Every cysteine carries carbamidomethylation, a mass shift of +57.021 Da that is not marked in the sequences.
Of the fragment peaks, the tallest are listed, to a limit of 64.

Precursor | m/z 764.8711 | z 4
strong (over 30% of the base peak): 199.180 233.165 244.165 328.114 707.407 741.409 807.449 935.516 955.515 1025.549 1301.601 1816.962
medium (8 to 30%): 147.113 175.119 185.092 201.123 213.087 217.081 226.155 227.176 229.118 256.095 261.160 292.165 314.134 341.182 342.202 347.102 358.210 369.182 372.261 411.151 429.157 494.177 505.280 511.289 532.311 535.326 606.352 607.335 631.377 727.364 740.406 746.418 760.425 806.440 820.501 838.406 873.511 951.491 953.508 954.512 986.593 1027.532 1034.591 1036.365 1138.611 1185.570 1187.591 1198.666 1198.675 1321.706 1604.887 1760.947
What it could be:
1. FIPDDTTFDDEPKDVASEVDLTAYKPK (99%)
Monoisotopic mass: 3055.4550 Da
Precursor error: +0.1 ppm
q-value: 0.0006
Neutral mass: 3055.455 Da
Residues whose order the peaks leave open: F1-I2, D4-E11, P12-V15, A16-E18
Matched peaks: y1 = 147.113, y2-H2O = 226.155, a2 = 233.165, y2 = 244.165, b2 = 261.160, PDD internal = 328.114, PKD internal = 341.182, b3 = 358.210, y3 = 372.261, PKDVA internal = 511.289, y4 = 535.326, y5 = 606.352, y6 = 707.407, y7 = 820.501, y8 = 935.516, y9 = 1034.591, y12 = 1321.706, y16 = 1760.947

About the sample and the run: In terms of species, the sample is from Cricetulus griseus. Recorded for this sample: strain: CHO cells; material: cells; extract: membrane fraction. Proteolysis: trypsin. The mass spectrometer was Q Exactive HF. Processing: isotope clusters collapsed and converted to charge 1; other peaks left as measured.